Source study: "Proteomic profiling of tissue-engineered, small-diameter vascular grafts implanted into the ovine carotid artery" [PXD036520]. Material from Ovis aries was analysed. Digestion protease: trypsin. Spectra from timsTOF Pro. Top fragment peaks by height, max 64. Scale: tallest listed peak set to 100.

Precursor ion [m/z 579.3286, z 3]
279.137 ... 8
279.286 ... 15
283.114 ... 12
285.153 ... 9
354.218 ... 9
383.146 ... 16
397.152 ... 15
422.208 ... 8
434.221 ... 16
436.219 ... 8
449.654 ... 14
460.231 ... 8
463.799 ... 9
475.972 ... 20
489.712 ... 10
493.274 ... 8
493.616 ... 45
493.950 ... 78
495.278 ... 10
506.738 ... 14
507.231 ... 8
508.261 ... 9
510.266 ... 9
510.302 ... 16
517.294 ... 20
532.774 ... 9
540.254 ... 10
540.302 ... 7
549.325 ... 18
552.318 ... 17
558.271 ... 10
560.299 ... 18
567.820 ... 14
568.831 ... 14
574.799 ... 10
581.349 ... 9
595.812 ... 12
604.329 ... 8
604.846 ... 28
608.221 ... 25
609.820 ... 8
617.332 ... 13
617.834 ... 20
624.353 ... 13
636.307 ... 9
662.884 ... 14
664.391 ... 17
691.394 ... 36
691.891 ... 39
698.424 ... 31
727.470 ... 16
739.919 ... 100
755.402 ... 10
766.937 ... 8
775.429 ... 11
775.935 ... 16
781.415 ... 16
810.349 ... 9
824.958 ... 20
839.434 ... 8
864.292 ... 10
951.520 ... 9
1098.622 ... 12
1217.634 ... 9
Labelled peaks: 698.42 (y7), 549.33 (y11++), 662.88 (y13++ +VQ), 691.39 (y14++ +G), 739.92 (y15++ +P), 493.62 (y15+++), 775.43 (y16++ +A), 517.29 (y16+++), 604.85 (y12-NH3++), 766.94 (y16-NH3++), 493.27 (b6-H2O), 493.95 (y15+++ iso1), 691.89 (y14++ iso1), 775.94 (y16++ iso1)
Peptide matches:
1) VSAPGVQGDVKGPQVAVK - fairly confident
Calculated monoisotopic mass: 1734.9628 Da | Bonds covered: 6 of 17 | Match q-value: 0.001 | Measured neutral mass: 1734.964 Da | Residues whose order the peaks leave open: V1-S2, V6-Q7, G8-K11, G12-K18